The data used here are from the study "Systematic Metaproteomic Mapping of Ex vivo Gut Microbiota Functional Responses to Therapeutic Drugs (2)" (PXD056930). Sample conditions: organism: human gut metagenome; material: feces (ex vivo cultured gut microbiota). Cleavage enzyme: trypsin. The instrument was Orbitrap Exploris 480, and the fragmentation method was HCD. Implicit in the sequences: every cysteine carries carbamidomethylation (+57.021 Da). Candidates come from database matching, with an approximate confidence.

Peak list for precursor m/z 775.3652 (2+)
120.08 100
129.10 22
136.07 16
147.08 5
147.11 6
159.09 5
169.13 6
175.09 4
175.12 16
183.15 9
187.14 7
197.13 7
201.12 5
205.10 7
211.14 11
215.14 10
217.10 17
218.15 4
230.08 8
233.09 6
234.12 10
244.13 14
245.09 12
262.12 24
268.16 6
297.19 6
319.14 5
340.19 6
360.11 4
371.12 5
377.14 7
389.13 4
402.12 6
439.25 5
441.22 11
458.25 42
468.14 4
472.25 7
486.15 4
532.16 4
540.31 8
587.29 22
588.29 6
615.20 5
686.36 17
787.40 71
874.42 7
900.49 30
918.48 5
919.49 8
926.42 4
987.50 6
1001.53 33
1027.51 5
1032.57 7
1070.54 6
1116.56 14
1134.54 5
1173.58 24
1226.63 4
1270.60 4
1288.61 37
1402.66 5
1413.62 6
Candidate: FNDGDTITVEPWR (very strong)
Mods: none
Calculated mass: 1548.7209 Da
Measured neutral mass: 1548.716 Da
Fragment ions: 120.08 immonium F, 787.40 y6, 458.25 y3, 1288.61 y11, 1001.53 y8, 900.49 y7, 262.12 b2, 1173.58 y10, 587.29 y4, 686.36 y5, 175.12 y1, 1116.56 y9, 245.09 b2-NH3, 441.22 y3-NH3, 234.12 a2, 215.14 int TI, 230.08 int ND, 197.13 int TI-H2O, 377.14 b3, 187.14 int TI-CO, 402.12 int NDGD, 159.09 immonium W, 201.12 int TV, 1402.66 y12, 360.11 b3-NH3, 1270.60 y11-H2O, 532.16 b5-NH3